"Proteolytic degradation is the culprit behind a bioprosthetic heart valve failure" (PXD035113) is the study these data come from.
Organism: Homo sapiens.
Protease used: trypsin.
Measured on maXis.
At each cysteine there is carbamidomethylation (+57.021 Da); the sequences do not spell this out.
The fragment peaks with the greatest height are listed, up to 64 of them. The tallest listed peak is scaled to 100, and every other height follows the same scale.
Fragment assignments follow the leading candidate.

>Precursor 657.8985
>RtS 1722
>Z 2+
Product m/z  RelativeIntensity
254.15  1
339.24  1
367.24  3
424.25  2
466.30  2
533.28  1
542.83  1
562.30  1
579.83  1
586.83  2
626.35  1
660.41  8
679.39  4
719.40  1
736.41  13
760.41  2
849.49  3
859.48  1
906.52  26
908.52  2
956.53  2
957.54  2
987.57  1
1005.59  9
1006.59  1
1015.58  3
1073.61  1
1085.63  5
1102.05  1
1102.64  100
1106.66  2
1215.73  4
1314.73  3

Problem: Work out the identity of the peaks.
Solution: 679.39 is y6; 736.41 is y7; 849.49 is y8; 906.52 is y9; 1005.59 is y10; 1102.64 is y11; 1215.73 is y12; 466.30 is b5; 719.40 is y7-NH3; 1085.63 is y11-NH3; 254.15 is int(PVG); 367.24 is int(IPVG); 424.25 is int(PVGIG)

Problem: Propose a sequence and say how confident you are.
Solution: VIPVGIGPHANLK
Certainty: 99%
Also possible: none found